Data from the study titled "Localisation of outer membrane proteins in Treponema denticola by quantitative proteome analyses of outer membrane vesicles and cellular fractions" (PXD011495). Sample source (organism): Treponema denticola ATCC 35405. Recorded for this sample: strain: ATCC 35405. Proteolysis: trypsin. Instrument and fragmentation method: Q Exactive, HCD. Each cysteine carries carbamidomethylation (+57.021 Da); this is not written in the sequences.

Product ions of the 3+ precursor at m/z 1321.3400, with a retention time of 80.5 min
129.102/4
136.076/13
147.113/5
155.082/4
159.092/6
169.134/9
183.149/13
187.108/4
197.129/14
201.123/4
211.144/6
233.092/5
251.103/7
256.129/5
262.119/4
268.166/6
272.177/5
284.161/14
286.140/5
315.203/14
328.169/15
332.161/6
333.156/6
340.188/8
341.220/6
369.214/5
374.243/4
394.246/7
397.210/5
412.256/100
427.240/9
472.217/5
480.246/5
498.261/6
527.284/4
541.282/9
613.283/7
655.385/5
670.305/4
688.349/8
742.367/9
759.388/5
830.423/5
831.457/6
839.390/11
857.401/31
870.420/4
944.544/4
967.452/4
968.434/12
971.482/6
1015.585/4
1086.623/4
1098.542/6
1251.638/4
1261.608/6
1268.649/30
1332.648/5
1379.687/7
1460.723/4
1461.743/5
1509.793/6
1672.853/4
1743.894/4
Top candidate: YSVTGPIESADVAGLPVMVNFAAYLQPSLSNDKDPPAK, 90%
Modifications: none; Precursor error: +4.1 ppm; Explained intensity: 69%; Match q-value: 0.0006; From protein: L-gulonate 3-dehydrogenase (TDE_0610, Q73Q34); Measured neutral mass: 3960.998 Da; Order not shown by the fragments: Y1-S2, V3-L15, P16-A22, L25-Q26, P27-L29, S30-K33, P36-A37
Labelled peaks: 147.113 = y1 | 315.203 = y3 | 412.256 = y4 | 527.284 = y5 | 971.482 = y9 | 1268.649 = y12 | 1509.793 = y14 | 1672.853 = y15 | 1743.894 = y16 | 1251.638 = y23^2 | 251.103 = b2 | 1460.723 = b15 | 129.102 = y1-18 | 201.123 = y2-17 | 394.246 = y4-18 | 1379.687 = y13-17 | 233.092 = b2-18 | 332.161 = b3-18 | 155.082 = internal GP | 169.134 = internal PV-28 | 183.149 = internal PI-28 | 187.108 = internal SV | 197.129 = internal PV | 211.144 = internal PI | 256.129 = internal TGP | 262.119 = internal NF | 268.166 = internal GPI | 286.140 = internal ADV | 328.169 = internal PVM | 333.156 = internal NFA | 340.188 = internal PIE | 341.220 = internal VAGL | 369.214 = internal TGPI | 397.210 = internal GPIE | 427.240 = internal PVMV | 541.282 = internal PVMVN | 613.283 = internal PIESAD | 688.349 = internal PVMVNF | 136.076 = immonium Y